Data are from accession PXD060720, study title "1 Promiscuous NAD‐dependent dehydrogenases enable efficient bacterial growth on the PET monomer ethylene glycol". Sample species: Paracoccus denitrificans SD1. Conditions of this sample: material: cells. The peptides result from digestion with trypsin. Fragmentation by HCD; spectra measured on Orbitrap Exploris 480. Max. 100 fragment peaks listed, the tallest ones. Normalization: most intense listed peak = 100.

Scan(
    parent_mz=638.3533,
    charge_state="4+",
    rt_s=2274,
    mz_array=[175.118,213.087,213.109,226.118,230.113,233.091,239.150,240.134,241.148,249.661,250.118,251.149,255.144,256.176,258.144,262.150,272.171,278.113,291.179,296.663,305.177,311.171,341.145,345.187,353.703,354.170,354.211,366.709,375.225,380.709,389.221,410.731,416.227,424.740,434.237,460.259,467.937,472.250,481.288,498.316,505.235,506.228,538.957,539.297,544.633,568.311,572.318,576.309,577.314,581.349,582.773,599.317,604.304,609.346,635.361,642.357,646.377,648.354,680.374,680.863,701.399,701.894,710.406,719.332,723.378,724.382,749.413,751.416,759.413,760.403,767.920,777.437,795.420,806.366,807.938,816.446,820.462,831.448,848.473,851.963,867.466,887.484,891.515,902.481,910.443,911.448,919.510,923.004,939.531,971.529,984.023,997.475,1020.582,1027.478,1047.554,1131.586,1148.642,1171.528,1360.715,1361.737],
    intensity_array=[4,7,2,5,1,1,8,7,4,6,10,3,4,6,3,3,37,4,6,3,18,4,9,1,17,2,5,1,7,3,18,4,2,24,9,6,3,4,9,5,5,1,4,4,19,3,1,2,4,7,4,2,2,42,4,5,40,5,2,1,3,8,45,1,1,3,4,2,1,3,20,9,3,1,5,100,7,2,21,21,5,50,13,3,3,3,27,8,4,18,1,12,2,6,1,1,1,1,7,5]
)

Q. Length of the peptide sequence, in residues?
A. 24 residues in total.

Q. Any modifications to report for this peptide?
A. No modifications to list.

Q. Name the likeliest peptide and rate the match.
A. VRPQQPAAAPDQPVRPTVGIAEPR
Certainty: 0.99
Not ruled out: -

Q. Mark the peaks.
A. 175.118: y1, 272.171: y2, 472.250: y4, 642.357: y6, 939.531: y9, 646.377: y12++, 710.406: y13++, 767.920: y14++, 816.446: y15++, 544.633: y15+++, 851.963: y16++, 568.311: y16+++, 887.484: y17++, 923.004: y18++, 971.529: y19++, 256.176: b2, 481.288: b4, 241.148: b4++, 609.346: b5, 305.177: b5++, 353.703: b6++, 777.437: b7, 389.221: b7++, 848.473: b8, 424.740: b8++, 919.510: b9, 460.259: b9++, 1131.586: b11, 255.144: y2-NH3, 701.399: y13-H2O++, 701.894: y13-NH3++, 807.938: y15-NH3++, 239.150: b2-NH3, 296.663: b5-NH3++, 345.187: b6-NH3++, 380.709: b7-NH3++, 831.448: b8-NH3, 416.227: b8-NH3++, 902.481: b9-NH3, 581.349: a5, 891.515: a9, 213.087: int. PD, 226.118: int. PQ, 240.134: int. PAA, 258.144: int. TVG, 311.171: int. PAAA, 341.145: int. PDQ

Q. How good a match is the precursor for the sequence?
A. Expected m/z 638.3529; deviation +0.6 ppm.

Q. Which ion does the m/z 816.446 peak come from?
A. m/z 816.446 is labelled y15++, which refers to the last 15 residues (PDQPVRPTVGIAEPR), charge 2+.

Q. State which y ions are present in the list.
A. y1, y2, y4, y6, y9, y12, y13, y14, y15, y16, y17, y18 and y19.